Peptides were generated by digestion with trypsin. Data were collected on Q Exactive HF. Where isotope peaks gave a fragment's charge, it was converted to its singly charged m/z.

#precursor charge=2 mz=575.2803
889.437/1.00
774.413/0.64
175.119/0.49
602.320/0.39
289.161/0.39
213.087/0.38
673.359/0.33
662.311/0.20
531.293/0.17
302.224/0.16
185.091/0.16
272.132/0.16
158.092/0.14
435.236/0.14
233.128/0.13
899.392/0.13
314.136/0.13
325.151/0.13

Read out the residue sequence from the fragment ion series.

Precursor m/z = 575.2803, charge = 2+, neutral mass = 1148.546 Da.

y ions read from the C-terminal end; the starting point is water plus a proton (19.018):
y1 175.119: +156.101 = R
y2 289.161: +114.042 = N
y4 531.293: +242.132 = possibly E + L/I, or K + N (order not shown)
y5 602.320: +71.027 = A
y6 673.359: +71.039 = A
y7 774.413: +101.054 = T
y8 889.437: +115.024 = D
From the last y ion up to MH+: 260.12 = possibly L/I + M(+15.99), or P + Y (order not shown)

Sequence with mass gaps: [gap 260.12]DTAA[gap 242.132]NR.

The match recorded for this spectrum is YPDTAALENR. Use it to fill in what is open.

YP weighs 260.116, for the gap of 260.12.
LE weighs 242.127, for the gap of 242.132.
Whole peptide: calculated 1148.546 Da, measured 1148.546.

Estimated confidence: 99%
Assignments: 158.092 is y1-NH3; 175.119 is y1; 185.091 is int PD-CO; 213.087 is int PD; 233.128 is a2; 272.132 is y2-NH3; 289.161 is y2; 314.136 is int PDT; 531.293 is y4; 602.320 is y5; 673.359 is y6; 774.413 is y7; 889.437 is y8